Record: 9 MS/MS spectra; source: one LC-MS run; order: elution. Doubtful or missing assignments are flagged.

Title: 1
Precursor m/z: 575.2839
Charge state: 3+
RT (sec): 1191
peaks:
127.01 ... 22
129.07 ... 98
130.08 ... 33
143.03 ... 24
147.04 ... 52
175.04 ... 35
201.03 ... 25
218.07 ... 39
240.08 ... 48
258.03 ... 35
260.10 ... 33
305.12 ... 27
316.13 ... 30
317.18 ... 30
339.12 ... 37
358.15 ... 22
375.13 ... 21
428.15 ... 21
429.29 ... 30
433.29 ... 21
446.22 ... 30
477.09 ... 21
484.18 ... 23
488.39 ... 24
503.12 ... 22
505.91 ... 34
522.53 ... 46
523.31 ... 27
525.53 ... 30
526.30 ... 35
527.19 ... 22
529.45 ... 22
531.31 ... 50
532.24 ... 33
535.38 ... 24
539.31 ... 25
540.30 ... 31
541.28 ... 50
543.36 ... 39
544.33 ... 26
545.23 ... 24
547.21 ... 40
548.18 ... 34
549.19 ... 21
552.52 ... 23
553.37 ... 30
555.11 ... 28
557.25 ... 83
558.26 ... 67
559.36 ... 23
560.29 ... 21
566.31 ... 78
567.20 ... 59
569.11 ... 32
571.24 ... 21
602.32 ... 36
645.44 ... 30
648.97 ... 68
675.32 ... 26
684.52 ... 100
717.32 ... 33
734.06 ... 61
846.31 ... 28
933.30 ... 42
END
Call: EQVASQAAQH(+57.02)NADVAK - low; else EQVASQAAQHNAD(+57.02)VAK - very low
Matched peaks for the first candidate: 147.04 y1 | 218.07 y2 | 503.12 y5 | 505.91 y9^2 | 541.28 y10^2 | 648.97 y12^2 | 684.52 y13^2 | 734.06 y14^2 | 258.03 b2 | 428.15 b4 | 129.07 y1-18 | 201.03 y2-17 | 675.32 y13-18^2

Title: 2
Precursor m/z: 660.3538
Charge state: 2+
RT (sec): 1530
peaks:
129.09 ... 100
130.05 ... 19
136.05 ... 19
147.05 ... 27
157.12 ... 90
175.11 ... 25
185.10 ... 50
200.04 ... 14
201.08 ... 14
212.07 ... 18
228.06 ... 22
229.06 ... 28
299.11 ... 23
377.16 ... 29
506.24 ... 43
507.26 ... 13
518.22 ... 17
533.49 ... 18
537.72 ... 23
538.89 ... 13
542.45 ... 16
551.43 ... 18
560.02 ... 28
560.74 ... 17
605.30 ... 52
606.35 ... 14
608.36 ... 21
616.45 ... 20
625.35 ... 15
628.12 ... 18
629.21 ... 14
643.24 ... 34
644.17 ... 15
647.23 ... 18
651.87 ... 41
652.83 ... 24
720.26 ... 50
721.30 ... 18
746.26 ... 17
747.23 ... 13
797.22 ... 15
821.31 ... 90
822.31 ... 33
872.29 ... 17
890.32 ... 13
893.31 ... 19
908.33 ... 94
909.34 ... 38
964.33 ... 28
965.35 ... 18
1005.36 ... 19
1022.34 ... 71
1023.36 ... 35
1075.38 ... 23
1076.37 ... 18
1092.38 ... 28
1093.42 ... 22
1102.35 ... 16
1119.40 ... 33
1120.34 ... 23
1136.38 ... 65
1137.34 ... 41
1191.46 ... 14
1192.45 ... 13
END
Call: KVQAFVEE(+57.02)NAK - moderate; else KVQAFVE(+57.02)ENAK - very low
Matched peaks for the first candidate: 147.05 y1 | 518.22 y4 | 647.23 y5 | 746.26 y6 | 893.31 y7 | 964.33 y8 | 1092.38 y9 | 1191.46 y10 | 228.06 b2 | 1102.35 b9 | 129.09 y1-18 | 201.08 y2-17 | 1075.38 y9-17 | 200.04 a2 or y2-18 | 965.35 y8 M+1 | 1076.37 y9-17 M+1 | 1093.42 y9 M+1 | 1192.45 y10 M+1

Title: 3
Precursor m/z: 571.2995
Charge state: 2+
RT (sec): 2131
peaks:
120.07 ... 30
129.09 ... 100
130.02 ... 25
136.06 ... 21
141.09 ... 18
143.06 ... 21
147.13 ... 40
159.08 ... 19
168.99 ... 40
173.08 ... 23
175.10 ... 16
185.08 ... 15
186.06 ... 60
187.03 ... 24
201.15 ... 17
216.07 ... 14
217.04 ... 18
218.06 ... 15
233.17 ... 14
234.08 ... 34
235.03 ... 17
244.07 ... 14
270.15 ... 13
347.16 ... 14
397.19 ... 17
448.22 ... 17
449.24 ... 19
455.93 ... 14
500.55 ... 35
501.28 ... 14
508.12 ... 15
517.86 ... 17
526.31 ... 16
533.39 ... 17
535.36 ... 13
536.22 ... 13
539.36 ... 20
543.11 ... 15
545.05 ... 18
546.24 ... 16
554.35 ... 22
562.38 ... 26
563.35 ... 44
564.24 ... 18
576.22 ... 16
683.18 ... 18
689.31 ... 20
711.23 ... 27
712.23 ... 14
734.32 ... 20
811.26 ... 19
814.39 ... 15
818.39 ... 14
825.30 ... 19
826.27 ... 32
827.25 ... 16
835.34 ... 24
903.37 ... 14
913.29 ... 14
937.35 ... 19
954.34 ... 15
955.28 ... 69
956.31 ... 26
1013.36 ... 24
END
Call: KDE(+57.02)YAFLAK - very low; else (+57.02)-KDEYAFLAK - very low; else K(+57.02)DEYAFLAK - very low
Matched peaks for the first candidate: 147.13 y1 | 1013.36 y8 | 244.07 b2 | 811.26 b6 | 129.09 y1-18 | 576.22 b4-17 | 216.07 a2 | 562.38 prec-18^2 | 120.07 immonium F | 136.06 immonium Y

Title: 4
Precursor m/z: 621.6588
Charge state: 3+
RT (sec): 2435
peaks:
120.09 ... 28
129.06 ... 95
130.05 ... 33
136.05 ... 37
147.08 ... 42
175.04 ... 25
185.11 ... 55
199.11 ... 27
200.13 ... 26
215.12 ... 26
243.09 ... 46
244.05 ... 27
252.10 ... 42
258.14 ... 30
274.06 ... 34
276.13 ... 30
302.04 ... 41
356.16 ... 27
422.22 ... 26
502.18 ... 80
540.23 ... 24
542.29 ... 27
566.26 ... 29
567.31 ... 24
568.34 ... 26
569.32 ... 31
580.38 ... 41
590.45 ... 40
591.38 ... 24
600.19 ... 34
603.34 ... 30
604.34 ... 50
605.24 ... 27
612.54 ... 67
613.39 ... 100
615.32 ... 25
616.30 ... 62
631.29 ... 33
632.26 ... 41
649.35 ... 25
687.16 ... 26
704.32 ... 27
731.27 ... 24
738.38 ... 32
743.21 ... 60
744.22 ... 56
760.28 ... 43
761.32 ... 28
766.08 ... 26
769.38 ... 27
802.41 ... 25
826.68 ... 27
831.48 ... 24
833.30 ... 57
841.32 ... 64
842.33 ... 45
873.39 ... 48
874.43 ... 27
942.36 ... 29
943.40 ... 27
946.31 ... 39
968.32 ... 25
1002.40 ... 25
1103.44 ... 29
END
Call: M(+15.99)KGE(+57.02)LQTELENEKLK - low; else (+57.02)-M(+15.99)KGELQTELENEKLK - very low
Matched peaks for the first candidate: 147.08 y1 | 631.29 y5 | 873.39 y7 | 1002.40 y8 | 502.18 y8^2 | 616.30 y10^2 | 766.08 y12^2 | 276.13 b2 | 632.26 b5 | 738.38 b12^2 | 802.41 b13^2 | 129.06 y1-18 | 258.14 b2-18 | 422.22 b7-18^2 | 760.28 b6 or y6 | 1103.44 b9 or y9 | 874.43 y7 M+1

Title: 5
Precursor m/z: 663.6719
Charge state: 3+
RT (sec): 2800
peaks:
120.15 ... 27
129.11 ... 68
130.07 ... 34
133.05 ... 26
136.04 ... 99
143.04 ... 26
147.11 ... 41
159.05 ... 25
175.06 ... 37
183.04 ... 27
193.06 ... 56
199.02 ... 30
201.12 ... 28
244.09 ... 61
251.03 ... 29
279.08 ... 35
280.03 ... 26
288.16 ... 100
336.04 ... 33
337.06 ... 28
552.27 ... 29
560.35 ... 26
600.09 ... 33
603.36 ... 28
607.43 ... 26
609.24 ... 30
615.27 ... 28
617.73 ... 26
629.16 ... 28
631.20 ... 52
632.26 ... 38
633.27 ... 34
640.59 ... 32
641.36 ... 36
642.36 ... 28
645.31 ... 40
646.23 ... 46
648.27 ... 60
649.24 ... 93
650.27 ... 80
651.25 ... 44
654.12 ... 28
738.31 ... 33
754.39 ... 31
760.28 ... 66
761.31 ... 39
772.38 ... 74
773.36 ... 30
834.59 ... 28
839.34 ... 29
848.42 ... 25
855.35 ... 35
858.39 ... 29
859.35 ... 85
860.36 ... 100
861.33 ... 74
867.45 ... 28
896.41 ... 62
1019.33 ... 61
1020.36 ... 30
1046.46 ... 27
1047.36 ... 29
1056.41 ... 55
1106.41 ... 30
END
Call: KSD(+57.02)IASLPTC(+57.02)VEATTNPK - very low; else (+57.02)-KSDIASLPTC(+57.02)VEATTNPK - very low
Matched peaks for the first candidate: 147.11 y1 | 244.09 y2 | 560.35 y5 | 631.20 y6 | 760.28 y7 | 859.35 y8 | 1019.33 y9 | 609.24 y11^2 | 251.03 b4^2 | 772.38 b7 | 615.27 b11^2 | 199.02 b2-17 | 761.31 y7 M+1 | 773.36 b7 M+1 | 1020.36 y9 M+1

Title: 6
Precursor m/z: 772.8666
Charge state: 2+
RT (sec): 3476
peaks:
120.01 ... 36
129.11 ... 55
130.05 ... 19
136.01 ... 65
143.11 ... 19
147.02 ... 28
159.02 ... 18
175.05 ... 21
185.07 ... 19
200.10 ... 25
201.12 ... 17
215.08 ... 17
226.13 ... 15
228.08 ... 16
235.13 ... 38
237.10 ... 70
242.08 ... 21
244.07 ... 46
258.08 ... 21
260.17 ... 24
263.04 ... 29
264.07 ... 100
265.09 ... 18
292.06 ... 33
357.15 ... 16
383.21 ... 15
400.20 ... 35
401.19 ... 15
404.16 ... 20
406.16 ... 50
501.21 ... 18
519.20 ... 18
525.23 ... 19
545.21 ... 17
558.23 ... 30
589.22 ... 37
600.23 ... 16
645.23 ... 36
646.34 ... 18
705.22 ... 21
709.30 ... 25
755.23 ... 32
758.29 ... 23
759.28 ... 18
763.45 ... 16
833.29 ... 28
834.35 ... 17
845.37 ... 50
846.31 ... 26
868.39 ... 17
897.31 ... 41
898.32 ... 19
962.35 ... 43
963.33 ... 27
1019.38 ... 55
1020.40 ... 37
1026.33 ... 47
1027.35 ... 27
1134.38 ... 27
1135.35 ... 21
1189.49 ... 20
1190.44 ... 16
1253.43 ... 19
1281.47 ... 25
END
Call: TYGGFGSNTDD(+57.02)ILK - very low
Matched peaks: 147.02 y1 | 260.17 y2 | 545.21 y4 | 962.35 y8 | 1019.38 y9 | 129.11 y1-18 | 242.08 y2-18 | 868.39 b9-17 | 237.10 a2 | 120.01 immonium F | 136.01 immonium Y | 963.33 y8 M+1 | 1020.40 y9 M+1

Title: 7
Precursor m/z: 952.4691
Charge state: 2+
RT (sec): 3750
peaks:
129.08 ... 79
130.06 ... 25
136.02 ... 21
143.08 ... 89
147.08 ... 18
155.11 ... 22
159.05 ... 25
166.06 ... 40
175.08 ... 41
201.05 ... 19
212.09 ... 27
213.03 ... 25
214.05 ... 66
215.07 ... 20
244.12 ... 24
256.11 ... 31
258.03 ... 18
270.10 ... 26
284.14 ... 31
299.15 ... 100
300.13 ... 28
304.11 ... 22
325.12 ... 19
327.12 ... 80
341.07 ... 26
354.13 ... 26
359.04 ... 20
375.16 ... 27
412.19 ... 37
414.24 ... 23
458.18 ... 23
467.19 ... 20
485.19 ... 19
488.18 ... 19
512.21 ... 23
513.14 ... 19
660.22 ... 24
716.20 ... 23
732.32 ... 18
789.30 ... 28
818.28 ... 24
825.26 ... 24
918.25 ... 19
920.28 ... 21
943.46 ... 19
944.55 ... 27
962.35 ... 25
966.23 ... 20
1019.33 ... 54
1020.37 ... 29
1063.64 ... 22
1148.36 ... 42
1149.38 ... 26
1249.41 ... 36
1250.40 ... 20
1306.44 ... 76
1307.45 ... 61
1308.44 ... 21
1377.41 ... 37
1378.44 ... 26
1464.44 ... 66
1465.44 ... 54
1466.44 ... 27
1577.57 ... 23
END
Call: GVGIISAGTETEED(+57.02)IAER - low; else GVGIISAGTETE(+57.02)EDIAER - very low; else GVGIISAGTETEE(+57.02)DIAER - very low
Matched peaks for the first candidate: 175.08 y1 | 304.11 y2 | 375.16 y3 | 488.18 y4 | 660.22 y5 | 789.30 y6 | 918.25 y7 | 1019.33 y8 | 1148.36 y9 | 1249.41 y10 | 1306.44 y11 | 1377.41 y12 | 1464.44 y13 | 1577.57 y14 | 214.05 b3 | 327.12 b4 | 129.08 a2 | 412.19 a5 | 943.46 prec-18^2 | 1020.37 y8 M+1 | 1149.38 y9 M+1 | 1250.40 y10 M+1 | 1307.45 y11 M+1 | 1378.44 y12 M+1 | 1465.44 y13 M+1

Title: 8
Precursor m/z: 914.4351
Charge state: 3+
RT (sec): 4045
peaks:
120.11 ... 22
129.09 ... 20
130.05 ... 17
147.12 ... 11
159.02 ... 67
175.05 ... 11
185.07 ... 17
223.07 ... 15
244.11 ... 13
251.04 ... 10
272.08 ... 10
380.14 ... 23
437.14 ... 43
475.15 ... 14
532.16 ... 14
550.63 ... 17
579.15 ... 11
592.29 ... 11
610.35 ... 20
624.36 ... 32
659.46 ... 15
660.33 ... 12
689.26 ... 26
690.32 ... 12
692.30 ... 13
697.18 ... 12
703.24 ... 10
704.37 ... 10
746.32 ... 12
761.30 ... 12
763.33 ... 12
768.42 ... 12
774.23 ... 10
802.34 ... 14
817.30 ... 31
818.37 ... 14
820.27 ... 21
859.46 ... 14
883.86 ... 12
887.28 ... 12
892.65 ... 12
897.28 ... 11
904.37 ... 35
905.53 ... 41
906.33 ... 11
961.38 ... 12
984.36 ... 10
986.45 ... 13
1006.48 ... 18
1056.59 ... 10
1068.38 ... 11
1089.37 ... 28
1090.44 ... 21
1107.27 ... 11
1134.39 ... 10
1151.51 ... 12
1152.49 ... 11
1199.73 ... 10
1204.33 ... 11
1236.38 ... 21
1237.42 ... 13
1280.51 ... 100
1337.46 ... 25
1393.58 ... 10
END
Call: ASPSGQTFRPDNFVFGQSGAGNNWAK selected as M+1 - moderate; else ASPSGQTFRPDNFVFGQSGAGNN(+0.98)WAK - very low; else ASPSGQTFRPDNFVFGQSGAGN(+0.98)NWAK - very low
Matched peaks for the first candidate: 147.12 y1 | 689.26 y6 | 817.30 y8 | 904.37 y9 | 1089.37 y11 | 1236.38 y12 | 1056.59 y19^2 | 1107.27 y20^2 | 1199.73 y22^2 | 703.24 b13^2 | 887.28 y9-17 | 120.11 immonium F | 690.32 y6 M+1 | 818.37 y8 M+1 | 1090.44 y11 M+1 | 1237.42 y12 M+1

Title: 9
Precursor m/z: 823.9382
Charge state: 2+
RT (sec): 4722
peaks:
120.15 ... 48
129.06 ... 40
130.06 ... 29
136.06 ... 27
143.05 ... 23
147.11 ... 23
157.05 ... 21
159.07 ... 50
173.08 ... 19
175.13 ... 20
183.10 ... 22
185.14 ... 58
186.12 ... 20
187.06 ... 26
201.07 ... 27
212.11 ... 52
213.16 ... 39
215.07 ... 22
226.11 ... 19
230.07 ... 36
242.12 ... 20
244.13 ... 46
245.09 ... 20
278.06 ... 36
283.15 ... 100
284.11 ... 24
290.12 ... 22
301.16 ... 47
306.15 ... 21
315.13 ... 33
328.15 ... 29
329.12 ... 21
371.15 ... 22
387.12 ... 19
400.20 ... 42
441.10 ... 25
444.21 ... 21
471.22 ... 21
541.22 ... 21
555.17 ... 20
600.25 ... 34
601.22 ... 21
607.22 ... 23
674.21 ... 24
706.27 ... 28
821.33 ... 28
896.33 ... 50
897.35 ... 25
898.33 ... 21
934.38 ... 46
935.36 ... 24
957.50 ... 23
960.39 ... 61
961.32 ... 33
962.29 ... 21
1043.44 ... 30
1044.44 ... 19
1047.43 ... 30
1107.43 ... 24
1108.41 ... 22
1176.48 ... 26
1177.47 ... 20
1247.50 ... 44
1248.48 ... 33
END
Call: (+57.02)-ATAVAEILDVYEAPK - high
Modifications: carbamidomethylation on the N-terminus
Calculated monoisotopic mass: 1645.8563 Da
Intensity explained: 43%
Bond coverage: 14 of 14
Matched peaks: 147.11 y1 | 244.13 y2 | 315.13 y3 | 444.21 y4 | 607.22 y5 | 706.27 y6 | 821.33 y7 | 934.38 y8 | 1047.43 y9 | 1176.48 y10 | 1247.50 y11 | 129.06 b1 | 230.07 b2 | 301.16 b3 | 400.20 b4 | 471.22 b5 | 600.25 b6 | 226.11 y2-18 | 212.11 b2-18 | 283.15 b3-18 | 136.06 immonium Y | 935.36 y8 M+1 | 1177.47 y10 M+1 | 1248.48 y11 M+1

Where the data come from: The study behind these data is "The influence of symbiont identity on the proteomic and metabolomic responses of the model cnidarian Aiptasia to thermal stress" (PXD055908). Biological source: Exaiptasia diaphana. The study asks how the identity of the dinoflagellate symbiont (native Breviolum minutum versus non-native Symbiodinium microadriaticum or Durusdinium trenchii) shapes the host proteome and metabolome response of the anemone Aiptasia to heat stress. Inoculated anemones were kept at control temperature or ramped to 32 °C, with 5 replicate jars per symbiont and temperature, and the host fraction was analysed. Conditions of this sample: material: host tissue fraction (symbionts removed). Digest: trypsin. The instrument in this experiment was Orbitrap Fusion Lumos; ions were fragmented by HCD. Fragment tolerance: 0.5 m/z.